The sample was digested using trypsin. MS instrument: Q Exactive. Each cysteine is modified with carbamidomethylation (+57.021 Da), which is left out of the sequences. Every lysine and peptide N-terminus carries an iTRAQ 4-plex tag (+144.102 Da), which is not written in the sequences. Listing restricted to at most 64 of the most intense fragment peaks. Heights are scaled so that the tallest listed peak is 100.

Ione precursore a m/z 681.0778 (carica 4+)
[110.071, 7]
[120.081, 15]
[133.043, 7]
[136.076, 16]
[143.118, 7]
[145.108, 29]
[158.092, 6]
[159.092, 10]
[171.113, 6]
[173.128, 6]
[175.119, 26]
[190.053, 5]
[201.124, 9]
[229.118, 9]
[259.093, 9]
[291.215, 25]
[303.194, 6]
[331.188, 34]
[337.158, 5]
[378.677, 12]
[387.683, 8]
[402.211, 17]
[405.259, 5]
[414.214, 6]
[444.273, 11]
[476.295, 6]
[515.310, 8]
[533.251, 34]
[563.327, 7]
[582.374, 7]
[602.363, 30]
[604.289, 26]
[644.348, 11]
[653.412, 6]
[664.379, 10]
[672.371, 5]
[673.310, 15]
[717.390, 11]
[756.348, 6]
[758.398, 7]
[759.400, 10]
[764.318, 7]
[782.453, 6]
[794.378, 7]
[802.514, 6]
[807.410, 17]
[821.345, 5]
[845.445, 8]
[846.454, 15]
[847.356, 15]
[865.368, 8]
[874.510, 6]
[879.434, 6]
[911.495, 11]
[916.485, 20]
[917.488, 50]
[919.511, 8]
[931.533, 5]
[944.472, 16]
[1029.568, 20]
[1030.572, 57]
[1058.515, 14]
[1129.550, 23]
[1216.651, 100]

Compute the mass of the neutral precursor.
2720.282 Da, calculated as (m/z − 1.00728) × 4.

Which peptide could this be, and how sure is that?
1. EGAMACTVAVEESIANHYNNQIR - 0.99

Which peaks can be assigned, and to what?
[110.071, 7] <immonium H>
[120.081, 15] <?>
[133.043, 7] <immonium C(cam)>
[136.076, 16] <immonium Y>
[143.118, 7] <?>
[145.108, 29] <intact tag>
[158.092, 6] <y1-NH3>
[159.092, 10] <?>
[171.113, 6] <?>
[173.128, 6] <?>
[175.119, 26] <y1>
[190.053, 5] <?>
[201.124, 9] <?>
[229.118, 9] <?>
[259.093, 9] <?>
[291.215, 25] <?>
[303.194, 6] <?>
[331.188, 34] <?>
[337.158, 5] <?>
[378.677, 12] <?>
[387.683, 8] <?>
[402.211, 17] <b3>
[405.259, 5] <?>
[414.214, 6] <?>
[444.273, 11] <?>
[476.295, 6] <?>
[515.310, 8] <?>
[533.251, 34] <b4>
[563.327, 7] <?>
[582.374, 7] <?>
[602.363, 30] <?>
[604.289, 26] <b5>
[644.348, 11] <y5>
[653.412, 6] <?>
[664.379, 10] <?>
[672.371, 5] <?>
[673.310, 15] <?>
[717.390, 11] <?>
[756.348, 6] <?>
[758.398, 7] <?>
[759.400, 10] <?>
[764.318, 7] <b6>
[782.453, 6] <?>
[794.378, 7] <y13²⁺>
[802.514, 6] <?>
[807.410, 17] <y6>
[821.345, 5] <?>
[845.445, 8] <?>
[846.454, 15] <?>
[847.356, 15] <b7-H2O>
[865.368, 8] <b7>
[874.510, 6] <?>
[879.434, 6] <y15²⁺>
[911.495, 11] <?>
[916.485, 20] <?>
[917.488, 50] <?>
[919.511, 8] <?>
[931.533, 5] <?>
[944.472, 16] <y7>
[1029.568, 20] <?>
[1030.572, 57] <?>
[1058.515, 14] <y8>
[1129.550, 23] <y9>
[1216.651, 100] <?>

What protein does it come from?
NADPH-dependent 3-demethoxyubiquinone 3-hydroxylase, mitochondrial (Coq7, P97478), residues 132 to 154.

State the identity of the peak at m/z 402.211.
The peak at m/z 402.211 comes from b3, that is, the first 3 residues (EGA), charge 1+.